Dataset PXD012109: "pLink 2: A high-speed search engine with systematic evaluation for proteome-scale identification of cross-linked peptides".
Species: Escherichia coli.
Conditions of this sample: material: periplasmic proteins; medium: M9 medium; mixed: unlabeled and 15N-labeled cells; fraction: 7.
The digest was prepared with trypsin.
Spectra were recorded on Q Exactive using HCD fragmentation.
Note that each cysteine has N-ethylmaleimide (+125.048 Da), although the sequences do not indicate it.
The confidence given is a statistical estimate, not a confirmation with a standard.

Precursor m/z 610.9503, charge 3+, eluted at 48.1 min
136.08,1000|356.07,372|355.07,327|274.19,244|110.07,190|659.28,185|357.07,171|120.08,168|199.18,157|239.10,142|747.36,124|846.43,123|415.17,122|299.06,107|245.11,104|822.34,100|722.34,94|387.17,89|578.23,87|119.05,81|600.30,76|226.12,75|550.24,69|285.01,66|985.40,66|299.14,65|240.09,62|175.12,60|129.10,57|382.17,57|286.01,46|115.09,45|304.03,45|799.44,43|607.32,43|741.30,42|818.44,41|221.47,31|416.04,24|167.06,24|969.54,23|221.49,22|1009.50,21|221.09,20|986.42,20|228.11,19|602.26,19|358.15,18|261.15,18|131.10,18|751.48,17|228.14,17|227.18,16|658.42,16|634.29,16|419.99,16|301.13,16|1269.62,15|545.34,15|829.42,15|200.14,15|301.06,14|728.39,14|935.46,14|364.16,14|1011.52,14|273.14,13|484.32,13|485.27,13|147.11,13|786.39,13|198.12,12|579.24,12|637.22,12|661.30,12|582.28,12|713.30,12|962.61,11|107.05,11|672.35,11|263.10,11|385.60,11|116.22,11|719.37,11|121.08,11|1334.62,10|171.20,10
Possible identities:
1. KENIDFVYYGGYHPE (near certain, 99%)
Modifications: none
Formula: C86H115N19O26
Calculated mass: 1829.8261 Da
Error: +1.6 ppm
Explained intensity: 45%
Bonds covered: 9 of 14
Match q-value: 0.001
Specificity: one end was not made by the enzyme
Fragment annotation: 136.08 is Y immonium, 110.07 is H immonium, 659.28 is y6, 120.08 is F immonium, 747.36 is b6, 846.43 is b7, 415.17 is GGYH internal, 245.11 is y2, 822.34 is y7, 600.30 is b5, 985.40 is y8, 382.17 is y3, 818.44 is a7, 1009.50 is b8, 602.26 is y5, 358.15 is GYH internal, 228.14 is NI internal, 301.13 is YH internal, 829.42 is b7-NH3, 200.14 is NI-CO internal, 364.16 is y3-H2O, 273.14 is YH-CO internal, 485.27 is b4, 582.28 is b5-H2O, 263.10 is DF internal, 719.37 is a6